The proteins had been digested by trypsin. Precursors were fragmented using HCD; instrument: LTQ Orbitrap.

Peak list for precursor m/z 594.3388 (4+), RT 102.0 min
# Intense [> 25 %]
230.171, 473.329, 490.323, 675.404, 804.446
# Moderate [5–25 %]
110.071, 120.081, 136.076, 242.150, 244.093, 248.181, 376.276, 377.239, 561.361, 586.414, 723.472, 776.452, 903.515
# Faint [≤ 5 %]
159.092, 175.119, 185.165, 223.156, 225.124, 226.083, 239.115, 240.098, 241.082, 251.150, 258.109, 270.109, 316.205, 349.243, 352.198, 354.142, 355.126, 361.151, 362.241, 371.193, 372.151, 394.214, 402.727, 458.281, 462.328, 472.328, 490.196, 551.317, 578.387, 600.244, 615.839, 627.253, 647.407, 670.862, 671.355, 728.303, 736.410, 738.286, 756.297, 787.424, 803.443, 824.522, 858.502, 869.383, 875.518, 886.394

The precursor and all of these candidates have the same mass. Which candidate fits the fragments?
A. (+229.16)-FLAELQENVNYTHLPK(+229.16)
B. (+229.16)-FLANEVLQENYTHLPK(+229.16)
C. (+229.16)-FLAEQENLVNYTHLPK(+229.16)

Candidate B.

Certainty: fairly confident
Peaks accounted for: {"473.33": "y2+", "804.45": "b5+", "675.40": "b4+", "230.17": "cleaved tag", "490.32": "b2+", "110.07": "imm H", "561.36": "b3+", "376.28": "y1+", "377.24": "b1+", "586.41": "y3+", "776.45": "a5+", "136.08": "imm Y", "903.52": "b6+", "244.09": "int NE", "723.47": "y4+", "120.08": "imm F", "242.15": "int LQ", "251.15": "int HL", "824.52": "y5+", "223.16": "int HL-CO", "239.12": "int TH", "226.08": "int NE-H2O", "647.41": "a4+", "671.36": "y9-NH3++", "349.24": "a1+", "462.33": "a2+", "352.20": "int THL", "787.42": "b5-NH3+", "362.24": "y4++", "372.15": "int QEN", "258.11": "int QE", "736.41": "y10++", "615.84": "y8++", "670.86": "y9-H2O++", "354.14": "int QEN-H2O", "875.52": "a6+", "240.10": "int QE-H2O", "371.19": "int LQE", "551.32": "y7++"}